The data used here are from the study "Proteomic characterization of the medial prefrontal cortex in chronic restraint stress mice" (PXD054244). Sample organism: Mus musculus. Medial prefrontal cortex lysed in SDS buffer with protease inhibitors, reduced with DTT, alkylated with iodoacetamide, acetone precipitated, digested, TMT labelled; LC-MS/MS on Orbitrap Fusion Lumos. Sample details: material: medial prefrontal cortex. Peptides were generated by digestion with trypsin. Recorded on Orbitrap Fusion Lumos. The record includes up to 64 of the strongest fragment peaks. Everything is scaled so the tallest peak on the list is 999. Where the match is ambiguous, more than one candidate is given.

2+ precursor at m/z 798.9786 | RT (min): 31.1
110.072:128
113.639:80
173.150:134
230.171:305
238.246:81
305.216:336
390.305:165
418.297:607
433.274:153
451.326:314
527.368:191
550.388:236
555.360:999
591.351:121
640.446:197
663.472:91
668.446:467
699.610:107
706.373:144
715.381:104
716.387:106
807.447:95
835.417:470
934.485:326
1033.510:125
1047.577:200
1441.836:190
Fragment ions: 305.22 = whole tag, 433.27 = b1, 451.33 = y1, 550.39 = y2, 591.35 = b3, 663.47 = y3, 706.37 = b4, 835.42 = b5, 934.49 = b6, 1047.58 = b7
Possible peptides:
  [+304.2071]-QSADEVIVK[+304.2071] (confidence 99%)
Theoretical neutral mass: 1595.9380 Da | Matched intensity: 37% | Cleavages seen: 7 of 8 | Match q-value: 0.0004 | From protein: Ubiquitin carboxyl-terminal hydrolase 19 (Usp19, Q3UJD6) | Taxon: Mus musculus | Precursor neutral mass: 1595.943 Da | Residues whose order the peaks leave open: S2-A3